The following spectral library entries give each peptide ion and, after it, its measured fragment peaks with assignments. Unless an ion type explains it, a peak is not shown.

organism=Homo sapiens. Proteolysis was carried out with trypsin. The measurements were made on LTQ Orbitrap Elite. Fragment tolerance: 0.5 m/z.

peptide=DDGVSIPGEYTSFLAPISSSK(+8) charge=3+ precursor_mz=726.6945
288.14 / 3 [b3]
313.87 / 3 [y6++]
387.09 / 6 [b4]
416.19 / 3 [y4]
569.27 / 16 [b6-H2O]
570.34 / 5 [b6-H2O M+1]
587.21 / 18 [b6]
626.32 / 48 [y6]
627.32 / 8 [y6 M+1]
676.03 / 11 [b13-H2O++]
697.41 / 50 [y7]
698.36 / 10 [y7 M+1]
741.58 / 11 [b14++]
777.19 / 18 [b15++]
796.59 / 100 [y15++]
810.50 / 22 [y8]
870.32 / 5 [b9]
896.73 / 50 [y17++]
957.56 / 4 [y9]
1044.70 / 2 [y10]
1221.46 / 3 [b12]
Estimated probability: 99%